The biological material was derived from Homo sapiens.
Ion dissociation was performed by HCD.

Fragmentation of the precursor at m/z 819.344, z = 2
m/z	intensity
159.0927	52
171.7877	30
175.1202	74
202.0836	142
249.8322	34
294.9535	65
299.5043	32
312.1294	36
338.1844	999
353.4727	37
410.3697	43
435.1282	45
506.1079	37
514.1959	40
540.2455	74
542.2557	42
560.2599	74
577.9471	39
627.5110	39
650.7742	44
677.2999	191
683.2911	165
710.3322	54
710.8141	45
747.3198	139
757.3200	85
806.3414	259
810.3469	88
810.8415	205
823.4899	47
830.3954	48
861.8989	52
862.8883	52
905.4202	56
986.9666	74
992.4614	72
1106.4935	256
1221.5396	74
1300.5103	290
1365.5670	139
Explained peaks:
ion	m/z
y2	338.1844
b14	1300.5103
y6	806.3414
y9	1106.4935
prec-NH3 2+	810.8415
y5	677.2999
y12 2+	683.2911
b3	202.0836
y12	1365.5670
y14 2+	747.3198
prec-H2O 2+	810.3469
y1	175.1202
y4	540.2455
y7	905.4202
b7-H2O	514.1959
b5-H2O	312.1294
Possible peptides:
1. SGGAGSDNSVEHSDYR [0.99]
Order not fixed by the main ion series: S1-G2, G5-D7, N8-S9, S13-D14